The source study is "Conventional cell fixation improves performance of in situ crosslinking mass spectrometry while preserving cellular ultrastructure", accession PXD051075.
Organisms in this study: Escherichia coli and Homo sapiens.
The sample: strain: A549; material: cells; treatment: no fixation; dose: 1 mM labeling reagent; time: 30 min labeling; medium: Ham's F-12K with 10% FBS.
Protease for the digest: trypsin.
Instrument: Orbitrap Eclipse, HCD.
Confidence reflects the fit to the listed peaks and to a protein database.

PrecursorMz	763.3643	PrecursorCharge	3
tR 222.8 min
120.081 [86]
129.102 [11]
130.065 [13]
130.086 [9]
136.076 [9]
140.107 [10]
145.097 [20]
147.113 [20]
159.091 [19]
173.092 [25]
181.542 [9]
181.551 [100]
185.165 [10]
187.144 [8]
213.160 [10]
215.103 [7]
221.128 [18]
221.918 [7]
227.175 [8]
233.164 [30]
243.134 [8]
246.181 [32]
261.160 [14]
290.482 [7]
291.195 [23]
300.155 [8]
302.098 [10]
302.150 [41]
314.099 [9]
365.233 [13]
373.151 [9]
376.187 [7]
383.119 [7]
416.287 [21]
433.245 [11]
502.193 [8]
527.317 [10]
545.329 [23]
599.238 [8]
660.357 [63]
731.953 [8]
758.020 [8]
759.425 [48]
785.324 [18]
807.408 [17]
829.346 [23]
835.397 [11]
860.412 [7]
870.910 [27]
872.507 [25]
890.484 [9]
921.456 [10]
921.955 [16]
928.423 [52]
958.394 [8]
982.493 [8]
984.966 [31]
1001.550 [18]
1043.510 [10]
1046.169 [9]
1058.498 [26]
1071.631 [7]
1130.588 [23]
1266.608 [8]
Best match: ATFLDAWEAMEELVDEGLVK and a sodium ion in place of a proton (+21.982 Da), position not fixed by the fragments
Conf.: strong, 90%
Protein match: Aldo-keto reductase family 1 member B10 (AKR1B10, O60218)
Protein positions: 136-155
Taxon: Homo sapiens
Annotation:
* 120.081 = imm F
* 129.102 = y1-H2O
* 130.086 = y1-NH3
* 145.097 = a2
* 147.113 = y1
* 159.091 = imm W
* 173.092 = b2
* 185.165 = int LV-CO
* 213.160 = int LV
* 215.103 = int VD
* 233.164 = int FL-CO
* 243.134 = int EL
* 246.181 = y2
* 261.160 = int FL
* 300.155 = int LDA
* 302.098 = int DEG
* 302.150 = b3-H2O
* 373.151 = int DAW
* 376.187 = int FLD
* 416.287 = y4
* 433.245 = b4
* 527.317 = y5-H2O
* 545.329 = y5
* 660.357 = y6
* 759.425 = y7
* 835.397 = y14++
* 870.910 = y15++
* 872.507 = y8
* 928.423 = y16++
* 984.966 = y17++
* 1001.550 = y9
* 1058.498 = y18++
* 1130.588 = y10